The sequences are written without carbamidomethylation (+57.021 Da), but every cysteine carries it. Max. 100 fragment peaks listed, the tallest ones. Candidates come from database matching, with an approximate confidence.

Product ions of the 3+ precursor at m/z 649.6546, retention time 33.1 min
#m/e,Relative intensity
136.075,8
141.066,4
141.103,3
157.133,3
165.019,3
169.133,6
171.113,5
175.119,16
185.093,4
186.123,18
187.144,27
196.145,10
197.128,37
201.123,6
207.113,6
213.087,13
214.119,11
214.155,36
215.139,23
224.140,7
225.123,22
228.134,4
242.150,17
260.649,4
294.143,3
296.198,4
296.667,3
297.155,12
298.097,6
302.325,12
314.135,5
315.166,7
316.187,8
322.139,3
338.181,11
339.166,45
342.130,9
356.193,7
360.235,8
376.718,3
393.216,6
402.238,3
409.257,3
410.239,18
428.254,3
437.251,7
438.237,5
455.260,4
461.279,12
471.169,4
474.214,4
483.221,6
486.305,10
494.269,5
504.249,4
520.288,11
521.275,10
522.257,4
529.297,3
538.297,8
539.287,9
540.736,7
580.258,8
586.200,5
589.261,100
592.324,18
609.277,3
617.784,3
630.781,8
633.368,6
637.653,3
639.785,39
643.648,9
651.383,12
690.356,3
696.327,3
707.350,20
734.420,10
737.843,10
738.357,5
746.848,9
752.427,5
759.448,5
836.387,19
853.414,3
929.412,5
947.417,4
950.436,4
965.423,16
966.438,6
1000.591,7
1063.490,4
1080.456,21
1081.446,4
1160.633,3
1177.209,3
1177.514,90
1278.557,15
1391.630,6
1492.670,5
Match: QLNVTLTPDEEDMTGKR
Estimated probability: 99%
Also possible: none in contention
Modified residues: none; Monoisotopic mass: 1945.9415 Da; Error: +0.2 ppm; Intensity explained: 78%; Cleavages seen: 14 of 16; From protein: Protein Translation Elongation factor 2 (EF-2) (QR46_1356, A0A132NX19); Position in protein: 350-366; Neutral mass: 1945.942 Da
Peak annotations: 589.261 is y10++; 1177.514 is y10; 339.166 is b3-NH3; 639.785 is y11++; 197.128 is int TL-H2O; 214.155 is a2; 187.144 is int TL-CO; 215.139 is int TL; 225.123 is b2-NH3; 1080.456 is y9; 707.350 is y6; 836.387 is y7; 186.123 is int GK; 592.324 is y5; 242.150 is b2; 175.119 is y1; 965.423 is y8; 1278.557 is y11; 213.087 is int PD; 461.279 is y4; 297.155 is int NVT-H2O; 651.383 is b6-H2O; 214.119 is int NV; 338.181 is b3-H2O; 737.843 is y13-H2O++; 539.287 is b5-NH3; 643.648 is p-H2O+++; 746.848 is y13++; 342.130 is int PDE; 630.781 is y11-H2O++; 316.187 is int TLT; 538.297 is b5-H2O; 360.235 is y3; 580.258 is y10-H2O++; 224.140 is b2-H2O; 356.193 is b3; 437.251 is b4-H2O; 540.736 is y9++; 315.166 is int NVT; 483.221 is y8++; 1391.630 is y12; 201.123 is int VT; 438.237 is b4-NH3; 752.427 is b7-H2O; 314.135 is int TPD; 586.200 is int PDEED; 474.214 is y8-H2O++; 185.093 is int PD-CO; 455.260 is b4; 471.169 is int PDEE; 228.134 is int LN; 947.417 is y8-H2O; 853.414 is y15++; 296.667 is y5++; 696.327 is y12++

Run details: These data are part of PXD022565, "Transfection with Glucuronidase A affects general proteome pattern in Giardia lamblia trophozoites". The biological material was derived from Giardia duodenalis assemblage B. The sample: strain: WBC6; material: trophozoites; genotype: wild type (untransfected); medium: modified TYI-S-33. The protease used was trypsin. Note that the data were acquired on Q Exactive HF with HCD fragmentation.